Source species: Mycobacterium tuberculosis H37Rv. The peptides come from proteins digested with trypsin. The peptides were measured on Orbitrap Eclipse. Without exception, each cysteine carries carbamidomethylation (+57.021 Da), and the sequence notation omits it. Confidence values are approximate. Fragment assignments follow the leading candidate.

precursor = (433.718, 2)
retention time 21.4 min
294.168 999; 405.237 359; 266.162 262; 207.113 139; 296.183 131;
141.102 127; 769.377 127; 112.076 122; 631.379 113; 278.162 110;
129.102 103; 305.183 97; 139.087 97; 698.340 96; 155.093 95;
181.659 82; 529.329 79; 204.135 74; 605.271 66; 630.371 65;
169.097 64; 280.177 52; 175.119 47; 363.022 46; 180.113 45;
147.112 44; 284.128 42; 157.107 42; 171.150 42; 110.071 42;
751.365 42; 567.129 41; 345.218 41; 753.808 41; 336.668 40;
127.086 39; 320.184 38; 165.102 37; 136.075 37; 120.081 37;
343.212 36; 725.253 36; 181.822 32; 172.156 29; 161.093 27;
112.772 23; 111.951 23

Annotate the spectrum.
147.112 (y1 +K) | 204.135 (y2 +G) | 305.183 (y3 +T) | 698.340 (y6 +TEY) | 769.377 (y7 +A) | 169.097 (b2 +PA) | 129.102 (y1-H2O) | 751.365 (y7-H2O) | 141.102 (a2) | 136.075 (Y immonium)

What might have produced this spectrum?
PATEYTGK - 99%

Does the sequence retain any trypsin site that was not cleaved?
Count: 0.